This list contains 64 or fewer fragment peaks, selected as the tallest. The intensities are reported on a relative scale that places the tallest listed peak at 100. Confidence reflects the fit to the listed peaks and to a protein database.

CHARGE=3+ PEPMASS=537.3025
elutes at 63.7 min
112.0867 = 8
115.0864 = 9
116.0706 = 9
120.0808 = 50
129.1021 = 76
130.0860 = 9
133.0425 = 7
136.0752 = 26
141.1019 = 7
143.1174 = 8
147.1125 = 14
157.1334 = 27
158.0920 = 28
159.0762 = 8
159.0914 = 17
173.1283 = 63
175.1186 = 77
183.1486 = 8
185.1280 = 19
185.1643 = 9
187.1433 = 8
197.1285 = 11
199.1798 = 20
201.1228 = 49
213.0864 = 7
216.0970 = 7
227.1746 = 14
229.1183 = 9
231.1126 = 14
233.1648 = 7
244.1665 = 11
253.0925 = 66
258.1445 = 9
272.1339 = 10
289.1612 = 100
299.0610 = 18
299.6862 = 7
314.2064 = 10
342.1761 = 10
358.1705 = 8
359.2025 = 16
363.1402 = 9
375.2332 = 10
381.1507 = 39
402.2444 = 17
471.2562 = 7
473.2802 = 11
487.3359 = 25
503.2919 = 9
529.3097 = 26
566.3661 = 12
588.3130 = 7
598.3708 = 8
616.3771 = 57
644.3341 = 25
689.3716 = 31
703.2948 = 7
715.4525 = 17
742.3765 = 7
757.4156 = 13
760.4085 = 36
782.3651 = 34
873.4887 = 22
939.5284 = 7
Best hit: [Gln->pyro-Glu]-QEALKNDLVEALKR
How sure: 90%
Modified residues: cyclisation to pyroglutamate on the N-terminus; Monoisotopic mass: 1608.8835 Da; Matched intensity: 24%; Protein: F-actin-capping protein subunit beta (CAPZB, P47756); Protein positions: 255-268; Organism: Homo sapiens; Neutral mass: 1608.886 Da
Peak identities:
ion	m/z
y1	175.12
y5	616.38
b7	782.37
y1-NH3	158.09
y9++	529.31
y4	487.34
y6	715.45
y4++	244.17
immonium R-NH3	112.09
internal KND	358.17
y5-H2O	598.37
internal LKND	471.26
a2	213.09
y5-H2O++	299.69

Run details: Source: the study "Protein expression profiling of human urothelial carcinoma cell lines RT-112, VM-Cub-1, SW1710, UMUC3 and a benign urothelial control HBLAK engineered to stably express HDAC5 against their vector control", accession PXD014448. Sample: Homo sapiens. The study examines how stable lentiviral overexpression of HDAC5 changes the proteome of four urothelial carcinoma cell lines (RT112, VM-Cub-1, SW1710, UM-UC-3), each compared with its vector-only control. A benign immortalized urothelial cell line (HBLAK) with vector only was included as a non-cancerous reference. Sample details: strain: VM-CUB-1; material: cultured cells; genotype: HDAC5 overexpression (lentiviral); health: urothelial carcinoma; medium: DMEM GlutaMAX with 10% fetal calf serum. Digestion enzyme: trypsin. The mass spectrometer used was Q Exactive, with HCD as the fragmentation method.